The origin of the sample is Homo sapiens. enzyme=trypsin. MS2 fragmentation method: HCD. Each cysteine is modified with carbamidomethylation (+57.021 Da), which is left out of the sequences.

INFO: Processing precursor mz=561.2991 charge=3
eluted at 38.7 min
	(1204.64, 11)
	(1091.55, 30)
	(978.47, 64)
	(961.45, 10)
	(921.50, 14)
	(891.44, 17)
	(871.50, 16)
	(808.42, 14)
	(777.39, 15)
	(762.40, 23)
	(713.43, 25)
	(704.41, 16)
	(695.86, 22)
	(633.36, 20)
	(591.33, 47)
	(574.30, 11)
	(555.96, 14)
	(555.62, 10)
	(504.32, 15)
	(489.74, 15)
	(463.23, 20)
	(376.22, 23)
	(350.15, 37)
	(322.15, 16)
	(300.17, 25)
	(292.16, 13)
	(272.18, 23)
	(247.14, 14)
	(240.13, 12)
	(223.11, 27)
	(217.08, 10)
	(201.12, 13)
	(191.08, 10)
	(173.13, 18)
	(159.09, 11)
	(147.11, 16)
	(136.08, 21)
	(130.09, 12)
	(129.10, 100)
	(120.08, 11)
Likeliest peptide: KYWLISEEEKTQK, 99%
PTMs: none | Calculated monoisotopic mass: 1680.8723 Da | Mass error: +1.9 ppm | Share of listed intensity explained: 83% | Bond coverage: 11 of 12 | Protein: F-box only protein 3 (FBXO3, Q9UK99) | Position in protein: 59-71 | Measured neutral mass: 1680.875 Da
Fragment assignments: {"147.11": "y1", "376.22": "y3", "504.32": "y4", "633.36": "y5", "762.40": "y6", "891.44": "y7", "978.47": "y8", "489.74": "y8²⁺", "1091.55": "y9", "1204.64": "y10", "695.86": "y11²⁺", "777.39": "y12²⁺", "292.16": "b2", "591.33": "b4", "704.41": "b5", "129.10": "y1-H2O", "130.09": "y1-NH3", "961.45": "y8-NH3", "574.30": "b4-NH3", "555.62": "precursor-NH3³⁺", "173.13": "internal IS-CO", "201.12": "internal IS", "217.08": "internal SE", "272.18": "internal WL-CO", "300.17": "internal WL", "322.15": "internal YW-CO", "350.15": "internal YW", "463.23": "internal YWL", "136.08": "immonium Y", "159.09": "immonium W", "555.96": "precursor-NH3³⁺ isotope"}